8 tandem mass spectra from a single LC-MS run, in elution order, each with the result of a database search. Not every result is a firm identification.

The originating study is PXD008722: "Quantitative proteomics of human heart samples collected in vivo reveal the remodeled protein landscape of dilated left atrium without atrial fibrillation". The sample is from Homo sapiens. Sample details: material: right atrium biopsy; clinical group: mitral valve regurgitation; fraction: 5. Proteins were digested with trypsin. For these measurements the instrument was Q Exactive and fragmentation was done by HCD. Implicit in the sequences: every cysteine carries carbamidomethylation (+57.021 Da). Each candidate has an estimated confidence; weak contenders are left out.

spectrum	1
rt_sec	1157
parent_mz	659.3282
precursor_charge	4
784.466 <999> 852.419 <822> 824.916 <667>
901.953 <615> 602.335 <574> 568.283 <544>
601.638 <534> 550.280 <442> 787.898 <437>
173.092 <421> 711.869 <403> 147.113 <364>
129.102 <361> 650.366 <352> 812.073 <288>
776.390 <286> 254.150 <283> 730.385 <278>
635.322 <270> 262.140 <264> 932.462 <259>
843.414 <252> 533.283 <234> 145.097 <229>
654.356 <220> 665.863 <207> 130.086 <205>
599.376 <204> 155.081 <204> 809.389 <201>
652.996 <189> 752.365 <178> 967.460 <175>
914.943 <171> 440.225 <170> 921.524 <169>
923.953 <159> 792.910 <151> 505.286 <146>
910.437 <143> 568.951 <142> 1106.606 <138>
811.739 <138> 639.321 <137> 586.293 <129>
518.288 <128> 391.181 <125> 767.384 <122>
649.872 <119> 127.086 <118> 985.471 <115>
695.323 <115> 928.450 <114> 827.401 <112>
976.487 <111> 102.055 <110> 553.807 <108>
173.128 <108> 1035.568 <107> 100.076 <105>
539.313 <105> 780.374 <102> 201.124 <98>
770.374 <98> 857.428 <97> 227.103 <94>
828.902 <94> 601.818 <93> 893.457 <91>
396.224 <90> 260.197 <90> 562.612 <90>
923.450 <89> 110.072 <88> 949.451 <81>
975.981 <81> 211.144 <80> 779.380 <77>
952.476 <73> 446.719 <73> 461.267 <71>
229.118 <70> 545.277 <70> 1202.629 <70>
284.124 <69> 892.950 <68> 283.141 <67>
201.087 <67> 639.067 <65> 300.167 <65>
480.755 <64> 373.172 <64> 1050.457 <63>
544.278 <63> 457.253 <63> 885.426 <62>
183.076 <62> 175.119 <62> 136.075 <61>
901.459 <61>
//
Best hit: EATRQPSGTGPEDTEGGRHAPELLK with an M+1 precursor
Est. probability: 0.99
Marked peaks:
mz,ion
102.055,a1+
110.072,imm H
129.102,y1-H2O+
130.086,y1-NH3+
147.113,y1+
173.092,a2+
183.076,b2-H2O+
201.087,b2+
260.197,y2+
284.124,b3-H2O+
440.225,b4-H2O+
457.253,int(ATRQ)
539.313,y10++
550.280,y15+++
568.283,b5-H2O+
586.293,b5+
599.376,y5+
654.356,y12++
711.869,y13++
752.365,b7-H2O+
767.384,y14-H2O++
770.374,b7+
776.390,y14++
809.389,b8-H2O+
811.739,y23+++
812.073,y23+++ 13C
824.916,y15++
827.401,b8+
910.437,b9-H2O+
923.450,y18-H2O++
923.953,y18-NH3++
928.450,b9+
932.462,y18++
967.460,b10-H2O+
975.981,y19++
976.487,y19++ 13C
985.471,b10+

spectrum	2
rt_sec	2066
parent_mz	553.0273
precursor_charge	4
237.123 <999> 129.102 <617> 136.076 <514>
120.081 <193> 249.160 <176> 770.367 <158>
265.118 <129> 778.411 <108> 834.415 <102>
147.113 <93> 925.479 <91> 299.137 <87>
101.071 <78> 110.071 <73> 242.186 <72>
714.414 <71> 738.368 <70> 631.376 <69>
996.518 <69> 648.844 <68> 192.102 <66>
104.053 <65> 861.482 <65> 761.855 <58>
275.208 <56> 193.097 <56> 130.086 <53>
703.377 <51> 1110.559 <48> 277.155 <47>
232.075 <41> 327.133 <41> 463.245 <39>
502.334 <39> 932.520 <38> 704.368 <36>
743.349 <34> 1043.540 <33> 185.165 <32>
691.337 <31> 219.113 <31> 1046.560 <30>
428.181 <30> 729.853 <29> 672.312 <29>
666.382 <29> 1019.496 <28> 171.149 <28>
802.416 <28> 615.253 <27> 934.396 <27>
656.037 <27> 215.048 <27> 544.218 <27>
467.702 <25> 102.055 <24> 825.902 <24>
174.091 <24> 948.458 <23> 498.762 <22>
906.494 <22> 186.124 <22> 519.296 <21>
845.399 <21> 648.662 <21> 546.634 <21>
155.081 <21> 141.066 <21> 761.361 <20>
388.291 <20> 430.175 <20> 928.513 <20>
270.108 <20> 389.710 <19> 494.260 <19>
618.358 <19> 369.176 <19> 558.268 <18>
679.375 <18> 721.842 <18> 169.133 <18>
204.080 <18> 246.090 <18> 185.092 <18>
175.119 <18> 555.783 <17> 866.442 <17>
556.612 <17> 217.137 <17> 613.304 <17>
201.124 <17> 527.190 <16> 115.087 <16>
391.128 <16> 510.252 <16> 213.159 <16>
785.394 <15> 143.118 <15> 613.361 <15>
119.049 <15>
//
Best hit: TYYLKPSNMNAFM(ox)ENLKK with an M+1 precursor
Est. probability: 0.99
Marked peaks:
mz,ion
102.055,imm E
104.053,imm M
120.081,imm F
129.102,y1-H2O+
130.086,y1-NH3+
136.076,imm Y
147.113,y1+
185.092,int(PS)
219.113,int(AF)
237.123,a2+
242.186,int(LK)
246.090,int(NM)
249.160,int(YL-CO)
265.118,b2+
275.208,y2+
277.155,int(YL)
299.137,int(PSN)
327.133,int(YY)
388.291,y3+
389.710,y6++
391.128,int(M(ox)EN)
428.181,b3+
430.175,int(PSNM)
463.245,y7++
498.762,y8++
502.334,y4+
544.218,int(PSNMN)
555.783,y9++
556.612,y14+++
613.361,y5-H2O+
615.253,int(PSNMNA)
631.376,y5+
648.662,y16+++
714.414,y6-CH4SO+
721.842,y12++
738.368,y13-CH4SO++
761.361,y13-H2O++
761.855,y13-NH3++
770.367,y13++
778.411,y6+
802.416,y14-CH4SO++
825.902,y14-NH3++
834.415,y14++
861.482,y7-CH4SO+
925.479,y7+
932.520,y8-CH4SO+
996.518,y8+
1046.560,y9-CH4SO+
1110.559,y9+

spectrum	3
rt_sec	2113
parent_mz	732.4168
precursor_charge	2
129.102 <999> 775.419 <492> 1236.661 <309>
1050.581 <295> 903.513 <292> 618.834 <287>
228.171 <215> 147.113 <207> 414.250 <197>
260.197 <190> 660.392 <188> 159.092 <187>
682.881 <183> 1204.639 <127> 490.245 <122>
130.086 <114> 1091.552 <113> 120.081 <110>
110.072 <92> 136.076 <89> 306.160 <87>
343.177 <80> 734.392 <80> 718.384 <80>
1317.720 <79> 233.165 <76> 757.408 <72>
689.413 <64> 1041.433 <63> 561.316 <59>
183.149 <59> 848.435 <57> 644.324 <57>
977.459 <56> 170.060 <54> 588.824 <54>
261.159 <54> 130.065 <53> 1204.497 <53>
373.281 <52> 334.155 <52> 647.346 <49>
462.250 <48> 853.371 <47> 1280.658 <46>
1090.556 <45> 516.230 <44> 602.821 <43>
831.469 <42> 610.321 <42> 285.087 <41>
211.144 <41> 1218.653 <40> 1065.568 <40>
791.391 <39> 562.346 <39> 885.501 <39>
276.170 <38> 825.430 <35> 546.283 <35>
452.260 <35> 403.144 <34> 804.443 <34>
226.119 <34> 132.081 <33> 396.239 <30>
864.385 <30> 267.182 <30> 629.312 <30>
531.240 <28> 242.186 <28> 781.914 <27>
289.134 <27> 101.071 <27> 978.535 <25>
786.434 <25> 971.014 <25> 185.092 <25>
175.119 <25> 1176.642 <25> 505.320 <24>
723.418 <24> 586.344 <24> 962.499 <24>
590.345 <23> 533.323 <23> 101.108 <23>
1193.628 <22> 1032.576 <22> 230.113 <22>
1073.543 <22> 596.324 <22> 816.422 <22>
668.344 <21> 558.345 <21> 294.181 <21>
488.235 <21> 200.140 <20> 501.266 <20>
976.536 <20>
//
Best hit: VKWFKN(deam)GTEILK
Est. probability: 0.99
Marked peaks:
mz,ion
101.108,imm K
120.081,imm F
129.102,y1-H2O+
130.086,y1-NH3+
147.113,y1+
159.092,imm W
211.144,b2-NH3+
228.171,b2+
242.186,y2-H2O+
260.197,y2+
276.170,int(FK)
306.160,int(WF-CO)
334.155,int(WF)
373.281,y3+
396.239,b3-H2O+
403.144,int(N(deam)GTE)
414.250,b3+
452.260,y8++
462.250,int(KWF)
533.323,a4+
546.283,b9++
561.316,b4+
586.344,y5-NH3+
590.345,int(KWFK)
602.821,b10++
610.321,y10-NH3++
618.834,y10++
660.392,y6+
682.881,y11++
689.413,b5+
723.418,precursor-H2O++
757.408,y7-H2O+
775.419,y7+
786.434,b6-H2O+
804.443,b6+
885.501,y8-H2O+
903.513,y8+
1032.576,y9-H2O+
1050.581,y9+
1073.543,b9-H2O+
1091.552,b9+
1176.642,a10+
1204.639,b10+
1218.653,y10-H2O+
1236.661,y10+
1317.720,b11+

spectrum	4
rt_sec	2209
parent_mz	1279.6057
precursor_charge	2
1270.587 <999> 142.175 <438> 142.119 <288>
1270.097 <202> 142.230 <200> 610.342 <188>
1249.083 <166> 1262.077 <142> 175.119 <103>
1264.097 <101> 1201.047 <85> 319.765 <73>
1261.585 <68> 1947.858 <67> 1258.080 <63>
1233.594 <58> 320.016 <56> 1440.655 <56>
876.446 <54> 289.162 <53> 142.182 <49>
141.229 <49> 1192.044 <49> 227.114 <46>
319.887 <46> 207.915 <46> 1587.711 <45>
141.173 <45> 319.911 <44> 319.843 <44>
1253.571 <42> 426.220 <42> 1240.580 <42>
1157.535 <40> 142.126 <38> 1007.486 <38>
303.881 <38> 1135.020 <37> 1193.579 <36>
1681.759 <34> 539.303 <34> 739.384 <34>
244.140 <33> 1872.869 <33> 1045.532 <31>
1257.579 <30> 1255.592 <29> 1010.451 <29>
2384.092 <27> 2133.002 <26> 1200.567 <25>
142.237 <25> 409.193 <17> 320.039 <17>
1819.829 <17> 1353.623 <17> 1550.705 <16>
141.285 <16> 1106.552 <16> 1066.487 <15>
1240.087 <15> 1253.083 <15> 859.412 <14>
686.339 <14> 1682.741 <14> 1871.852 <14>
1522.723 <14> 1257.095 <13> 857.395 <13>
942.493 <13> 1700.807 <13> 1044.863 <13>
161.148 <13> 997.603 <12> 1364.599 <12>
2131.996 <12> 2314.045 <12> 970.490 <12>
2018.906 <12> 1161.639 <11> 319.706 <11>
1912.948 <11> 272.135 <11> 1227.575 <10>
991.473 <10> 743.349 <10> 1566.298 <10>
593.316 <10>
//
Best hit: SRWQQGNIFSCSVMHEALHNR with an M+1 precursor
Est. probability: 0.99
Marked peaks:
mz,ion
175.119,y1+
227.114,b2-NH3+
244.140,b2+
272.135,y2-NH3+
289.162,y2+
409.193,y3-NH3+
426.220,y3+
539.303,y4+
593.316,y5-NH3+
610.342,y5+
686.339,b5+
739.384,y6+
743.349,b6+
857.395,b7+
859.412,y7-NH3+
876.446,y7+
942.493,a8+
970.490,b8+
991.473,y17-H2O++
1007.486,y8+
1066.487,b18++
1106.552,y9+
1135.020,b19++
1157.535,y19++
1192.044,b20++
1193.579,y10+
1270.097,precursor-H2O++
1270.587,precursor-NH3++
1353.623,y11+
1364.599,b11+
1440.655,y12+
1522.723,a13+
1550.705,b13+
1587.711,y13+
1681.759,b14+
1700.807,y14+
1871.852,y16+
1872.869,y16+ 13C
1947.858,b16+
2018.906,b17+
2131.996,b18+
2133.002,b18+ 13C
2314.045,y19+

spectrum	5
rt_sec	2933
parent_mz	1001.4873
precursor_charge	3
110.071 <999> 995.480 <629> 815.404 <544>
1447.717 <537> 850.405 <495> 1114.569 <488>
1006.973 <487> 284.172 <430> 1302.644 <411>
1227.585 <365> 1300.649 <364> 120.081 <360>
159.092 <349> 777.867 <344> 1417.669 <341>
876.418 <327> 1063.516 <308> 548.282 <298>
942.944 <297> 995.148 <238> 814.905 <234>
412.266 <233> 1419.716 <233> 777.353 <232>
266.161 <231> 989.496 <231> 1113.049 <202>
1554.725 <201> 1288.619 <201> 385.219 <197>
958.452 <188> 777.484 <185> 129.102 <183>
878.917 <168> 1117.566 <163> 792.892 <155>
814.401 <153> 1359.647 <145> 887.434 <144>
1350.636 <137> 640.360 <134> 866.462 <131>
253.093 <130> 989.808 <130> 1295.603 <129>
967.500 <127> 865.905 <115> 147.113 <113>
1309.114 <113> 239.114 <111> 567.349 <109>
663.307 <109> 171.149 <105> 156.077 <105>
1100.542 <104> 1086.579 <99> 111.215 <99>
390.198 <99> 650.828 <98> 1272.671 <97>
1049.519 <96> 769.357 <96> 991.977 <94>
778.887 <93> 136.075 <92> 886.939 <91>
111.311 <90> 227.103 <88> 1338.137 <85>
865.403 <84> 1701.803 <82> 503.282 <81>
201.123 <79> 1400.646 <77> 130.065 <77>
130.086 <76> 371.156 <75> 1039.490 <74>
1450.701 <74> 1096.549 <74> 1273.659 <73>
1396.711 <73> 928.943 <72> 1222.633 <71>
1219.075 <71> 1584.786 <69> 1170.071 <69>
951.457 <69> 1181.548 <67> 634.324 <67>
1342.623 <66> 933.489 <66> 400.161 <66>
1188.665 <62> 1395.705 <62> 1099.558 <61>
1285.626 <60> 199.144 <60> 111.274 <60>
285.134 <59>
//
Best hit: VVGRPMPETFWFHDGQQIVNDYTHK with an M+1 precursor
Est. probability: 0.99
Marked peaks:
mz,ion
110.071,imm H
120.081,imm F
129.102,y1-H2O+
130.086,y1-NH3+
136.075,imm Y
147.113,y1+
159.092,imm W
171.149,a2+
199.144,b2+
227.103,int(PE)
239.114,int(TH)
253.093,int(HD)
266.161,y2-H2O+
284.172,y2+
285.134,int(FH)
385.219,y3+
400.161,int(FHD)
412.266,b4+
548.282,y4+
640.360,b6+
650.828,b11++
663.307,y5+
769.357,y13-NH3++
777.353,y6+
777.867,y13++
792.892,b13++
850.405,b14++
866.462,b8+
876.418,y7+
878.917,b15++
942.944,b16++
967.500,b9+
989.496,y8+
995.148,precursor-H2O+++
995.480,precursor-NH3+++
1006.973,b17++
1063.516,b18++
1086.579,a10+
1099.558,y9-H2O+
1100.542,y9-NH3+
1113.049,b19++
1114.569,b10+
1117.566,y9+
1170.071,b20++
1181.548,y19++
1219.075,b21-NH3++
1227.585,b21++
1285.626,y11-NH3+
1295.603,y21++
1300.649,b11+
1302.644,y11+
1309.114,b22++
1350.636,b23-H2O++
1359.647,b23++
1400.646,y12-NH3+
1417.669,y12+
1419.716,a12+
1447.717,b12+
1554.725,y13+
1584.786,b13+
1701.803,y14+

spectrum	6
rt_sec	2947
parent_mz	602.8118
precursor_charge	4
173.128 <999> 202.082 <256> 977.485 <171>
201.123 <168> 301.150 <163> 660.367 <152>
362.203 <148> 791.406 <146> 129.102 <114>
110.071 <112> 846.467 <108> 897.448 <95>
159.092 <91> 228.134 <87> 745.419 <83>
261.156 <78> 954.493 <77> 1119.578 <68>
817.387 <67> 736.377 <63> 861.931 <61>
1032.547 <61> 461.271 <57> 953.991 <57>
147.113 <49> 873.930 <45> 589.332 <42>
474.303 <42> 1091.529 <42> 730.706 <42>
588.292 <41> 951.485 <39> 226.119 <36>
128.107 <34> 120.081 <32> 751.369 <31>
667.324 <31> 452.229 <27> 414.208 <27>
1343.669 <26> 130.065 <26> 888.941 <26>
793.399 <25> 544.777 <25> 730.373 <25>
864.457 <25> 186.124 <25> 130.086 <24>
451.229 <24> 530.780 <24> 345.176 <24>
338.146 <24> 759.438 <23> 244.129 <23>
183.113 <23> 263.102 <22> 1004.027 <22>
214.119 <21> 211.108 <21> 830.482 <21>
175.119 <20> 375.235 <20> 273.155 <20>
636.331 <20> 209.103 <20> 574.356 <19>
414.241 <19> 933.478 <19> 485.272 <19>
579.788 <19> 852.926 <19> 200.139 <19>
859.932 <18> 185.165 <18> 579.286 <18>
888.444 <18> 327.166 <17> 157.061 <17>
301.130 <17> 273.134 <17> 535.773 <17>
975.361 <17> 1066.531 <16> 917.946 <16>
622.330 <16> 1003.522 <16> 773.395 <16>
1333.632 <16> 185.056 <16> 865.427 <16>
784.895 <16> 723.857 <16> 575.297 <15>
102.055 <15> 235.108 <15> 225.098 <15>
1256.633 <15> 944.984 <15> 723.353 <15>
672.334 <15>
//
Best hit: SLSN(deam)VIAHEISHSWTGNLVTNK
Est. probability: 0.75
Other candidates: SLSNVIAHEISHSWTGNLVTNK with an M+1 precursor (0.20)
The 1 Da shift has two readings: isotope or deamidation.
Marked peaks for the leading candidate:
mz,ion
102.055,imm E
110.071,imm H
129.102,y1-H2O+
130.086,y1-NH3+
147.113,y1+
159.092,imm W
173.128,a2+
183.113,b2-H2O+
200.139,int(NL-CO)
201.123,b2+
209.103,int(AH)
225.098,int(SH)
228.134,int(NL)
244.129,y2-NH3+
261.156,y2+
338.146,int(AHE)
345.176,y3-NH3+
362.203,y3+
451.229,int(IAHE)
461.271,y4+
574.356,y5+
636.331,y17+++
672.334,y12++
745.419,y7+
784.895,y14-NH3++
793.399,y14++
846.467,y8+
852.926,y15-H2O++
861.931,y15++
888.444,y16-H2O++
888.941,y16-NH3++
897.448,y16++
917.946,b17++
944.984,y17-H2O++
953.991,y17++
954.493,y17++ 13C
1003.522,y18++
1004.027,y18++ 13C
1032.547,y9+
1119.578,y10+
1256.633,y11+
1343.669,y12+

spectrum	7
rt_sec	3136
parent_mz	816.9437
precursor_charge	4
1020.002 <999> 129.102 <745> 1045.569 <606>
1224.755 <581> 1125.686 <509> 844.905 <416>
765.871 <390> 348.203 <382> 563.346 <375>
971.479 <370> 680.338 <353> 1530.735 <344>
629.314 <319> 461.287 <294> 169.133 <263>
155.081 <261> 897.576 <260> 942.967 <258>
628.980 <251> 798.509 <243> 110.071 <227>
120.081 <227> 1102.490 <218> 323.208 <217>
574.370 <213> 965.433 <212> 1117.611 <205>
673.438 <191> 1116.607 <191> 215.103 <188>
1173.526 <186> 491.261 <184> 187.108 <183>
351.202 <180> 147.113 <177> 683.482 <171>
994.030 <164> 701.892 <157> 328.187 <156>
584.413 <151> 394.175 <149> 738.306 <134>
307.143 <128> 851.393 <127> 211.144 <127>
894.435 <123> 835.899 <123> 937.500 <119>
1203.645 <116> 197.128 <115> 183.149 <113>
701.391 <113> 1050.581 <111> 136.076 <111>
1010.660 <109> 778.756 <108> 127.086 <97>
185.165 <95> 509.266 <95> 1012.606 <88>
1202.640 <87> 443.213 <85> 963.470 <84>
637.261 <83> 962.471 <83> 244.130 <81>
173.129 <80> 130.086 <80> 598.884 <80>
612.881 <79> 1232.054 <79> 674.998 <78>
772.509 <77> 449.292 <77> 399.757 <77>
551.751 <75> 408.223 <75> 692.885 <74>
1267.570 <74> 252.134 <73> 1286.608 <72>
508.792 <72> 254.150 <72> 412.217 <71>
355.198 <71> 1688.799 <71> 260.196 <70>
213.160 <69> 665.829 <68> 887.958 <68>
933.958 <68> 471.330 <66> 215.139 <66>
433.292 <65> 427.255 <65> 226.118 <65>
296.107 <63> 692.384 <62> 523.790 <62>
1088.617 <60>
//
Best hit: KKTIIVDVLDVPGPVGTPFLAHNLTNESCK with an M+2 precursor
Est. probability: 0.99
Marked peaks:
mz,ion
110.071,imm H
120.081,imm F
127.086,int(PG-CO)
129.102,b2++
130.086,y1-NH3+
147.113,y1+
155.081,int(PG)
169.133,int(VP-CO)
185.165,int(IV-CO)
187.108,int(VD-CO)
197.128,int(VP)
213.160,int(IV)
215.103,int(VD)
215.139,int(TI)
252.134,int(PGP)
254.150,int(VPG)
307.143,y2+
328.187,int(IVD)
351.202,int(VPGP)
355.198,int(PVGT)
394.175,y3+
399.757,b7++
408.223,int(PGPVG)
427.255,int(IVDV)
443.213,int(DVLD)
449.292,b8++
471.330,b4+
551.751,y9++
563.346,b10++
584.413,b5+
612.881,b11++
628.980,y17+++
629.314,y17+++ 13C
637.261,y5+
680.338,y19+++
683.482,b6+
738.306,y6+
765.871,y13++
798.509,b7+
835.899,y15-H2O++
844.905,y15++
851.393,y7+
894.435,y16++
897.576,b8+
933.958,y17-H2O++
942.967,y17++
962.471,y18-H2O++
965.433,y8+
971.479,y18++
1010.660,b9+
1020.002,y19++
1102.490,y9+
1125.686,b10+
1173.526,y10+
1224.755,b11+
1286.608,y11+
1530.735,y13+
1688.799,y15+

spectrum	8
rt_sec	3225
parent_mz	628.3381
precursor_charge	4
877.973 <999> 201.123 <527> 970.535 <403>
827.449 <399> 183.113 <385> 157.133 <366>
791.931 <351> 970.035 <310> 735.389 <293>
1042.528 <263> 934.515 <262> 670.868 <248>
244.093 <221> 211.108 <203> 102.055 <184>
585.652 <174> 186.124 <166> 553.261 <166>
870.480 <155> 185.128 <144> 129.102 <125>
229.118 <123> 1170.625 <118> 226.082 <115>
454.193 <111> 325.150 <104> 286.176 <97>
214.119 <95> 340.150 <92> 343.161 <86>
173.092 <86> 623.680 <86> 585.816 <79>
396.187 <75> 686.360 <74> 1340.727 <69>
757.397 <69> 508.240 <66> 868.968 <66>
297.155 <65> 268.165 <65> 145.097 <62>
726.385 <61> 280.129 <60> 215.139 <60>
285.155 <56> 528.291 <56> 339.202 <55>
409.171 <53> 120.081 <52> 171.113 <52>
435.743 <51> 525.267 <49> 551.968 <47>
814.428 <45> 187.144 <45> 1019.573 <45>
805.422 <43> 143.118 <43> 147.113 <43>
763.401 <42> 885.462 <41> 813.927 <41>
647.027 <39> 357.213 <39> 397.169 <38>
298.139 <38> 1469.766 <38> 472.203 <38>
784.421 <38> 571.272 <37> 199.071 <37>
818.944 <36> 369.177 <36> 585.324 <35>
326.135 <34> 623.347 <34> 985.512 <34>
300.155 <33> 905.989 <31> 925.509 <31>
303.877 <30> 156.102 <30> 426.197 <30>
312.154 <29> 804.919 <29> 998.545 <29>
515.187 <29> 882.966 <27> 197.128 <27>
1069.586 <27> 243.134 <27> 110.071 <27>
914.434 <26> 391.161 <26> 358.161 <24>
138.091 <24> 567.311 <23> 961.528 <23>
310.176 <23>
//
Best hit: EVENVAITALEGLKGDLAGRYYK with an M+1 precursor
Est. probability: 0.99
Marked peaks:
mz,ion
102.055,a1+
129.102,y1-H2O+
143.118,int(VA-CO)
145.097,int(TA-CO)
147.113,y1+
157.133,int(AI-CO)
171.113,int(VA)
173.092,int(TA)
185.128,int(AI)
186.124,int(KG)
187.144,int(IT-CO)
197.128,int(IT-H2O)
201.123,a2+
211.108,b2-H2O+
214.119,int(NV)
215.139,int(IT)
226.082,int(EN-H2O)
229.118,b2+
243.134,int(LE)
244.093,int(EN)
268.165,int(AIT-H2O)
285.155,int(NVA)
286.176,int(AIT)
300.155,int(LEG)
310.176,y2+
325.150,int(VEN-H2O)
340.150,b3-H2O+
343.161,int(VEN)
357.213,int(AITA)
358.161,b3+
435.743,y7++
454.193,b4-H2O+
472.203,b4+
528.291,y14+++
551.968,y15+++
553.261,b5-H2O+
571.272,b5+
585.652,y16+++
585.816,y10++
623.347,y17+++
623.680,y17+++ 13C
647.027,y18+++
670.868,y12++
686.360,y5+
726.385,y13-H2O++
735.389,y13++
757.397,y6+
791.931,y14++
818.944,y15-NH3++
827.449,y15++
868.968,y16-H2O++
870.480,y7+
877.973,y16++
925.509,y17-H2O++
934.515,y17++
961.528,y18-NH3++
970.035,y18++
970.535,y18++ 13C
985.512,y8+
1019.573,y19++
1042.528,y9+
1170.625,y10+
1340.727,y12+
1469.766,y13+